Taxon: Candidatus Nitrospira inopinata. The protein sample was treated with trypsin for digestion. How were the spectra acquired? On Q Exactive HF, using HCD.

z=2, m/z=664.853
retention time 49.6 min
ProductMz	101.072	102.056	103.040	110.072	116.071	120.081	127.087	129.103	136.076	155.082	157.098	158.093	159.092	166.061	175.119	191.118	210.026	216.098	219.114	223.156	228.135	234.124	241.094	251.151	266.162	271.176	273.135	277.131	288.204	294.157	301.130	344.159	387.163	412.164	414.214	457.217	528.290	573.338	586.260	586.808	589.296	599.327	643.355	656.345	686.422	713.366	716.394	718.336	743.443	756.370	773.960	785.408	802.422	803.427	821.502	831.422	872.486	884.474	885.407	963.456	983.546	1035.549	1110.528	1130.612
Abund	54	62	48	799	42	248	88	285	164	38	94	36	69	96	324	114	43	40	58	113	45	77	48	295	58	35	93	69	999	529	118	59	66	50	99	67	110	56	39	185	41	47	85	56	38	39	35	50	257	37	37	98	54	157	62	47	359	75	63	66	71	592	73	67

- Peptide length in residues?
  11 amino acid residues.

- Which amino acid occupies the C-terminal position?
  Arginine, R.

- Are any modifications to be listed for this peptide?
  Yes, it is modified: carbamylation on the N-terminus.

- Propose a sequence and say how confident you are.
  (carb)-LHYEGLVADLR 85%

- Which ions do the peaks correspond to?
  [(102.06, "immonium E"), (110.07, "immonium H"), (129.10, "a1+"), (136.08, "immonium Y"), (157.10, "b1+"), (158.09, "y1-NH3+"), (175.12, "y1+"), (266.16, "a2+"), (271.18, "y2-NH3+"), (273.14, "int. HY-CO"), (288.20, "y2+"), (294.16, "b2+"), (301.13, "int. HY"), (457.22, "b3+"), (573.34, "y5+"), (586.26, "b4+"), (586.81, "y10++"), (656.35, "precursor-NH3++"), (686.42, "y6+"), (743.44, "y7+"), (756.37, "b6+"), (872.49, "y8+"), (1035.55, "y9+")]